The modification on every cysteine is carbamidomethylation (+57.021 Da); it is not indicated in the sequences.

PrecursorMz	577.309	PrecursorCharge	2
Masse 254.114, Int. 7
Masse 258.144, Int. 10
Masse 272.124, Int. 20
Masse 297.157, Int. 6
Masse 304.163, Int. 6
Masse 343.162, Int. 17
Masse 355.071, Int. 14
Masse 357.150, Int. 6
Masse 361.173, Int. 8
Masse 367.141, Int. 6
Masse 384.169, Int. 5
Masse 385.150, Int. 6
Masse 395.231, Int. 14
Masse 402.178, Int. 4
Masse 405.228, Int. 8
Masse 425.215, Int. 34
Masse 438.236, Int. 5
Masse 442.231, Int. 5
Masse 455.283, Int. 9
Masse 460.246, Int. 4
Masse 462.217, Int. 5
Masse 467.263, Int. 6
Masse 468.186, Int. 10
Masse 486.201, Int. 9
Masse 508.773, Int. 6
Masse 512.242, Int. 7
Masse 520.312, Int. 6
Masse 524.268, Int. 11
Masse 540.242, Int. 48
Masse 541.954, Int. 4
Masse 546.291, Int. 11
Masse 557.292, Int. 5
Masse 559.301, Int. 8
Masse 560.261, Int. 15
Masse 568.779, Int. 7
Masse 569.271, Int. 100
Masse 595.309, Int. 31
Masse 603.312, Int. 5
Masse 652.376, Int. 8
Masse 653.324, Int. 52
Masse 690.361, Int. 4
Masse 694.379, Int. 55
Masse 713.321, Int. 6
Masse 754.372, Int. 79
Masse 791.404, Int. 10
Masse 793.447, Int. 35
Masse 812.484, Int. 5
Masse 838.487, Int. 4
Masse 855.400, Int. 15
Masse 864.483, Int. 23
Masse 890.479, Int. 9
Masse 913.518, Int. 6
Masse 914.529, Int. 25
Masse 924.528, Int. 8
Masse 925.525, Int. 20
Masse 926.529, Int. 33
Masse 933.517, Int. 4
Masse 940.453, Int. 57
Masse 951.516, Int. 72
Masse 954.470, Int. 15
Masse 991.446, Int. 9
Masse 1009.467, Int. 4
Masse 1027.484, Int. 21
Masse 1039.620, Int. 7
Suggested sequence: TTSAVVAEFTK - 0.99
PTMs: none
Monoisotopic mass: 1152.6027 Da
From protein: Large ribosomal subunit protein uL10 (rplJ, Q1D7U5)
Protein's organism: Myxococcus xanthus
Precursor neutral mass: 1152.603 Da
Order taken from the database: F9-K11
Peak labels:
Masse 254.114, Int. 7 [none]
Masse 258.144, Int. 10 [internal-SAV]
Masse 272.124, Int. 20 [b3-H2O]
Masse 297.157, Int. 6 [none]
Masse 304.163, Int. 6 [none]
Masse 343.162, Int. 17 [b4-H2O]
Masse 355.071, Int. 14 [none]
Masse 357.150, Int. 6 [none]
Masse 361.173, Int. 8 [b4]
Masse 367.141, Int. 6 [none]
Masse 384.169, Int. 5 [none]
Masse 385.150, Int. 6 [none]
Masse 395.231, Int. 14 [y3]
Masse 402.178, Int. 4 [none]
Masse 405.228, Int. 8 [none]
Masse 425.215, Int. 34 [none]
Masse 438.236, Int. 5 [none]
Masse 442.231, Int. 5 [b5-H2O]
Masse 455.283, Int. 9 [none]
Masse 460.246, Int. 4 [b5]
Masse 462.217, Int. 5 [none]
Masse 467.263, Int. 6 [none]
Masse 468.186, Int. 10 [none]
Masse 486.201, Int. 9 [none]
Masse 508.773, Int. 6 [none]
Masse 512.242, Int. 7 [none]
Masse 520.312, Int. 6 [none]
Masse 524.268, Int. 11 [y4]
Masse 540.242, Int. 48 [none]
Masse 541.954, Int. 4 [none]
Masse 546.291, Int. 11 [none]
Masse 557.292, Int. 5 [none]
Masse 559.301, Int. 8 [none]
Masse 560.261, Int. 15 [none]
Masse 568.779, Int. 7 [none]
Masse 569.271, Int. 100 [none]
Masse 595.309, Int. 31 [y5]
Masse 603.312, Int. 5 [none]
Masse 652.376, Int. 8 [none]
Masse 653.324, Int. 52 [none]
Masse 690.361, Int. 4 [none]
Masse 694.379, Int. 55 [y6]
Masse 713.321, Int. 6 [none]
Masse 754.372, Int. 79 [none]
Masse 791.404, Int. 10 [none]
Masse 793.447, Int. 35 [y7]
Masse 812.484, Int. 5 [none]
Masse 838.487, Int. 4 [none]
Masse 855.400, Int. 15 [none]
Masse 864.483, Int. 23 [y8]
Masse 890.479, Int. 9 [none]
Masse 913.518, Int. 6 [none]
Masse 914.529, Int. 25 [none]
Masse 924.528, Int. 8 [none]
Masse 925.525, Int. 20 [none]
Masse 926.529, Int. 33 [none]
Masse 933.517, Int. 4 [none]
Masse 940.453, Int. 57 [none]
Masse 951.516, Int. 72 [y9]
Masse 954.470, Int. 15 [none]
Masse 991.446, Int. 9 [none]
Masse 1009.467, Int. 4 [none]
Masse 1027.484, Int. 21 [none]
Masse 1039.620, Int. 7 [none]

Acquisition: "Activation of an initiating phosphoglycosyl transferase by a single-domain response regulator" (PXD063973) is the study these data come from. The sample was taken from Myxococcus xanthus DK 1622. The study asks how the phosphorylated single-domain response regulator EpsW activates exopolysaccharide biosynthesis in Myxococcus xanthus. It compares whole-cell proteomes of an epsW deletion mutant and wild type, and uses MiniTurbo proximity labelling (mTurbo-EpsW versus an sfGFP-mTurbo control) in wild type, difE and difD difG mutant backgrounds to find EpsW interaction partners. Sample conditions: strain: DK1622 background; material: cells. Enzymatic digestion was performed using trypsin. The mass spectrometer used was Orbitrap Exploris 480, with HCD as the fragmentation method.